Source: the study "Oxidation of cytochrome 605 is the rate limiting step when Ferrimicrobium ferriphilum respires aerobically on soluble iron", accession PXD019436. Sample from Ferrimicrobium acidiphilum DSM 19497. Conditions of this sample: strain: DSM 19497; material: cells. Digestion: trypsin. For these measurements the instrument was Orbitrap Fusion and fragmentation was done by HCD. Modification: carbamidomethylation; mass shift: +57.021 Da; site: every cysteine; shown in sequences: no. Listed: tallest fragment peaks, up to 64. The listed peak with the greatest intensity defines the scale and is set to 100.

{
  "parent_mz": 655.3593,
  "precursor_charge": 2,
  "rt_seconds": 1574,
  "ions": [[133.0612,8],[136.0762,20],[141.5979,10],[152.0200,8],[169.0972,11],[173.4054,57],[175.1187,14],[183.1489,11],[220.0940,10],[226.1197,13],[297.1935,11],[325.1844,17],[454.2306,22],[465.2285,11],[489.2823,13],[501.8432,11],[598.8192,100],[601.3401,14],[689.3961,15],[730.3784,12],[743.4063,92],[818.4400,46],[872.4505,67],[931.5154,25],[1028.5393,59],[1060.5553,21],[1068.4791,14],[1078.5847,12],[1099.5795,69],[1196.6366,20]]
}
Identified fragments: y1 = 175.1187; y6 = 743.4063; y7 = 872.4505; y9 = 1028.5393; y10 = 1099.5795; y11 = 1196.6366; y11^2 = 598.8192; a2 = 183.1489; internal PA = 169.0972; internal PAG = 226.1197; internal PAGVE = 454.2306
Possible sequences:
1. IPAGVEPEQTIR, 99%
Formula: C57H96N16O19; Precursor error: +0.2 ppm; Intensity explained: 59%; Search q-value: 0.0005; Protein match: Chaperone protein DnaJ (dnaJ1, A0A0D8FWD3); Protein positions: 224-235; Taxon: Ferrimicrobium acidiphilum; Residues whose order the peaks leave open: G4-V5, P7-I11